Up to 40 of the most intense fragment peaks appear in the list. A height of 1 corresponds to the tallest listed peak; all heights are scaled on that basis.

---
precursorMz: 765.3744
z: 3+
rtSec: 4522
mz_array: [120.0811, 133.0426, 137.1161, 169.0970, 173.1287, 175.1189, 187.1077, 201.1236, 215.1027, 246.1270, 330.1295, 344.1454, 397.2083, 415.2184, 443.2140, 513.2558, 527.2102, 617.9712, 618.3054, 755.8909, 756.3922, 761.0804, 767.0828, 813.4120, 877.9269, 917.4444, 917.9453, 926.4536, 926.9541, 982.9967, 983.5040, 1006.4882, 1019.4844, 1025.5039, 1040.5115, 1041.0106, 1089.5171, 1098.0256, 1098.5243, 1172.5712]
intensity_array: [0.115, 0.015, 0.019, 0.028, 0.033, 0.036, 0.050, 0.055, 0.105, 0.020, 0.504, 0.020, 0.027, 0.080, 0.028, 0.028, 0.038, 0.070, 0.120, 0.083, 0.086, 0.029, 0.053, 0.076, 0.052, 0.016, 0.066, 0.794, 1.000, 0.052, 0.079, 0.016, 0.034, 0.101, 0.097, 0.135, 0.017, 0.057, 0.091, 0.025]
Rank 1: VDDLPEDNQERFNSLFSLR
Match probability: 0.90
PTMs: none
Formula: C99H152N28O35
Theoretical neutral mass: 2293.0975 Da
Bonds covered: 8 of 18
Protein match: Sister chromatid cohesion protein DCC1 (DSCC1, Q9BVC3)
Species: Homo sapiens
Residues the ladder does not order: N8-L18
Identified fragments: 175.1189 y1 +R | 755.8909 y12^2 | 813.4120 y13^2 +D | 877.9269 y14^2 +E | 926.4536 y15^2 +P | 982.9967 y16^2 +L | 1040.5115 y17^2 +D | 1098.0256 y18^2 +D | 215.1027 b2 +VD | 330.1295 b3 +D | 443.2140 b4 +L | 917.4444 y15-H2O^2 | 917.9453 y15-NH3^2 | 1089.5171 y18-NH3^2 | 187.1077 a2 | 415.2184 a4 | 173.1287 internal SL-CO | 201.1236 internal SL | 344.1454 internal DDL | 120.0811 immonium F | 756.3922 y12^2+i | 926.9541 y15^2+i | 983.5040 y16^2+i | 1041.0106 y17^2+i | 1098.5243 y18^2+i

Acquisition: Sample source (organism): Homo sapiens. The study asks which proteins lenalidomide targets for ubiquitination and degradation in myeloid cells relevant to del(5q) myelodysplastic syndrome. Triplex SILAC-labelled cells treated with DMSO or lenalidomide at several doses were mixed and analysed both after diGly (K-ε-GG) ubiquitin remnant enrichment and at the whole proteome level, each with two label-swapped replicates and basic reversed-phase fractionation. Sample conditions: extract: whole proteome; method: triplex SILAC (light/medium/heavy), basic reversed-phase fractionation, Q Exactive; silac mix: light DMSO, medium lenalidomide 1 uM, heavy lenalidomide 10 uM; fraction: 09. The peptides come from proteins digested with trypsin. Fragmentation: HCD.